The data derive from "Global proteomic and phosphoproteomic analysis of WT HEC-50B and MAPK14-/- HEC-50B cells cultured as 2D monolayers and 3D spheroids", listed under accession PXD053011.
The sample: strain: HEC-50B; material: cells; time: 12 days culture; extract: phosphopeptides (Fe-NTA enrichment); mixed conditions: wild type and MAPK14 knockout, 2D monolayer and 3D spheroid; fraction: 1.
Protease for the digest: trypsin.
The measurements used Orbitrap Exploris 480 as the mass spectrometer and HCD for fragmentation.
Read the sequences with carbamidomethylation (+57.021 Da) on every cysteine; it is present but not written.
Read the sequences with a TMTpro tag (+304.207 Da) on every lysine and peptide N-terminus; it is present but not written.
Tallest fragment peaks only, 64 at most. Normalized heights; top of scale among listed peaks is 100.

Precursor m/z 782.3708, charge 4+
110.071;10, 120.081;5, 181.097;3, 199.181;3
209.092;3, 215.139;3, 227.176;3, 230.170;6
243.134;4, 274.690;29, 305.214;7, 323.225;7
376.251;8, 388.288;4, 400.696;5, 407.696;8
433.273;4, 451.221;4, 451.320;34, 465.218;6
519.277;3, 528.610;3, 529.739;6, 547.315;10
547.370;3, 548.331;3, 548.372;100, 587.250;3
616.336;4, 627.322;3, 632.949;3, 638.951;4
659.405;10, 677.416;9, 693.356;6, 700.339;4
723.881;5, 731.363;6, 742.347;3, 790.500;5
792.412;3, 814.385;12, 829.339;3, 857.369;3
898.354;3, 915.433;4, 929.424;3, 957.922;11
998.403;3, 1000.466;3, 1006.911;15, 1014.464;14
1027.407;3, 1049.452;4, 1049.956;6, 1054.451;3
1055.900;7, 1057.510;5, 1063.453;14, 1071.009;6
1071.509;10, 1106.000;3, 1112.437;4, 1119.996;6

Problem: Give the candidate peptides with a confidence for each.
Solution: AGNS(ph)DS(ph)EEDDANGRVELILEPK
Match confidence: near certain

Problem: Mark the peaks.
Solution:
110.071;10 ?, 120.081;5 ?, 181.097;3 ?, 199.181;3 int LI-CO
209.092;3 ?, 215.139;3 int EL-CO, 227.176;3 int LI, 230.170;6 ?
243.134;4 int EL, 274.690;29 y2 2+, 305.214;7 cleaved tag, 323.225;7 ?
376.251;8 b1, 388.288;4 ?, 400.696;5 ?, 407.696;8 ?
433.273;4 b2, 451.221;4 ?, 451.320;34 y1, 465.218;6 ?
519.277;3 ?, 528.610;3 ?, 529.739;6 ?, 547.315;10 b3
547.370;3 ?, 548.331;3 y12 3+, 548.372;100 y2, 587.250;3 ?
616.336;4 b4-H3PO4, 627.322;3 ?, 632.949;3 ?, 638.951;4 ?
659.405;10 y3-H2O, 677.416;9 y3, 693.356;6 ?, 700.339;4 ?
723.881;5 ?, 731.363;6 b5-H3PO4, 742.347;3 ?, 790.500;5 y4
792.412;3 ?, 814.385;12 ?, 829.339;3 b5, 857.369;3 ?
898.354;3 ?, 915.433;4 ?, 929.424;3 ?, 957.922;11 ?
998.403;3 ?, 1000.466;3 ?, 1006.911;15 b16-H3PO4 2+, 1014.464;14 ?
1027.407;3 b7-H3PO4, 1049.452;4 ?, 1049.956;6 ?, 1054.451;3 ?
1055.900;7 b16 2+, 1057.510;5 ?, 1063.453;14 b17-H3PO4 2+, 1071.009;6 ?
1071.509;10 ?, 1106.000;3 ?, 1112.437;4 b17 2+, 1119.996;6 b18-H3PO4 2+